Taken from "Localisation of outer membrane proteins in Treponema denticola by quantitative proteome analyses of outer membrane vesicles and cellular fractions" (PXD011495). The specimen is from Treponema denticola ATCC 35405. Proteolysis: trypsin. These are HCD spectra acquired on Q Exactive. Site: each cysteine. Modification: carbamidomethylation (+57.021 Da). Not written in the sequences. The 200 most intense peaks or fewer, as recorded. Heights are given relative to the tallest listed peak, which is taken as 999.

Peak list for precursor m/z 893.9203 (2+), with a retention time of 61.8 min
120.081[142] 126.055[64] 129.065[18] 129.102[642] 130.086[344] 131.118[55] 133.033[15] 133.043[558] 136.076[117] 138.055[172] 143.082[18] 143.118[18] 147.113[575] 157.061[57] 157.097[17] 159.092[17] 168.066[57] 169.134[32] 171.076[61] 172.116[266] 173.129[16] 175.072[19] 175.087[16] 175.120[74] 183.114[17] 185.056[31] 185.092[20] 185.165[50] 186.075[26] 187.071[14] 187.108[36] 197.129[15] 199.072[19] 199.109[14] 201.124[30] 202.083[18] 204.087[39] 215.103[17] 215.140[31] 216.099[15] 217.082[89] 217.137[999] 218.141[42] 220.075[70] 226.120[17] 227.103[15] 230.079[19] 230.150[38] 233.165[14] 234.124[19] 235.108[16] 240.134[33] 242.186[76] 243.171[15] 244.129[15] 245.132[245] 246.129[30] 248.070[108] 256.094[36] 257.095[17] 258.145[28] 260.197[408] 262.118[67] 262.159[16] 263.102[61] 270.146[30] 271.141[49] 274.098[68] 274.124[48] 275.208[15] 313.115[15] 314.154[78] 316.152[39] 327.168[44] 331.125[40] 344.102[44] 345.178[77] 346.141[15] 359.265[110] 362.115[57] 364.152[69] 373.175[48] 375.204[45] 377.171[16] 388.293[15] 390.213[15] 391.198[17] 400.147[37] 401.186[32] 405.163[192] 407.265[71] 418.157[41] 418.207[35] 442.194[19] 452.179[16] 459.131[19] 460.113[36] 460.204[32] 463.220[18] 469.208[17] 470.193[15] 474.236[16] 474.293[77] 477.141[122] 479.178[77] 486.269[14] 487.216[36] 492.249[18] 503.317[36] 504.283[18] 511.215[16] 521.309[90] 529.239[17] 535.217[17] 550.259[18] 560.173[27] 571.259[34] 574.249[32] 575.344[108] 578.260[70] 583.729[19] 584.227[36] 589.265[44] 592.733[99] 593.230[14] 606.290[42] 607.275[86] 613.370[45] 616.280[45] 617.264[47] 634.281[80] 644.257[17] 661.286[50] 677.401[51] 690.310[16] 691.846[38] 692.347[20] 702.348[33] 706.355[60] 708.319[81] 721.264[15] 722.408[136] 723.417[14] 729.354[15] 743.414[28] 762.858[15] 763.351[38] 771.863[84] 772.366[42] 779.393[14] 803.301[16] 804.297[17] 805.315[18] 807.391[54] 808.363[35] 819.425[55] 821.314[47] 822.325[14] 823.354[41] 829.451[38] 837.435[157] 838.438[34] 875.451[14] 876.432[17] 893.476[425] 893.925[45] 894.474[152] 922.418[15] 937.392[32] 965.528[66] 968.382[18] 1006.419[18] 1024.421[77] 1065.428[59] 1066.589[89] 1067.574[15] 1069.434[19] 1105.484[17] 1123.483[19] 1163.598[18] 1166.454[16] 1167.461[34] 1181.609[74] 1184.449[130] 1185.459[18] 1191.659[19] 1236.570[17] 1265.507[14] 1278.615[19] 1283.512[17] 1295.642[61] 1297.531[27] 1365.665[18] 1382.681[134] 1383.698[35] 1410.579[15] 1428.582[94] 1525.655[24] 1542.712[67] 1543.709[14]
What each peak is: 147.113: y1 +K, 260.197: y2 +L, 359.265: y3 +V, 474.293: y4 +D, 575.344: y5 +T, 722.408: y6 +F, 837.435: y7 +D, 965.528: y8 +K, 1066.589: y9 +T, 1181.609: y10 +D, 1295.642: y11 +N, 1382.681: y12 +S, 691.846: y12^2, 1542.712: y13 +C, 771.863: y13^2, 245.132: b2 +ML, 405.163: b3 +C, 721.264: b6 +SND, 1065.428: b9 +TKD, 1428.582: b12 +FTD, 129.102: y1-H2O, 130.086: y1-NH3, 242.186: y2-H2O, 243.171: y2-NH3, 819.425: y7-H2O, 1163.598: y10-H2O, 1278.615: y11-NH3, 1365.665: y12-NH3, 762.858: y13-H2O^2, 763.351: y13-NH3^2, 804.297: b7-H2O, 1410.579: b12-H2O, 217.137: a2, 377.171: a3, 893.925: precursor^2, 187.108: internal DV-CO, 199.072: internal DT-H2O, 202.083: internal SN, 215.103: internal DV, 217.082: internal DT, 220.075: internal CS-CO, 230.079: internal ND, 230.150: internal TK, 235.108: internal DF-CO, 244.129: internal KD, 246.129: internal LC-CO, 248.070: internal CS, 263.102: internal DF, 274.124: internal LC, 313.115: internal NDT-H2O, 316.152: internal TDV, 327.168: internal DTK-H2O, 331.125: internal NDT, 344.102: internal CSN-H2O, 345.178: internal DTK, 346.141: internal DFT-H2O, 362.115: internal CSN, 364.152: internal DFT, 391.198: internal KDF, 418.157: internal SNDT, 460.204: internal DTKD, 463.220: internal FTDV, 477.141: internal CSND, 479.178: internal DFTD, 492.249: internal TKDF, 120.081: immonium F, 133.043: immonium C(cam), 218.141: a2 M+1, 692.347: y12^2 M+1, 723.417: y6 M+1, 772.366: y13^2 M+1, 838.438: y7 M+1, 1543.709: y13 M+1
What it could be:
  MLCSNDTKDFTDVLK	almost certain, 99%
Modifications: only the fixed ones
Precursor mass error: -0.9 ppm
Matched intensity: 59%
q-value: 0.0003
From protein: Dicarboxylate transporter, periplasmic dicarboxylate-binding protein, putative (TDE_1020, Q73NY1)
Protein positions: 172-186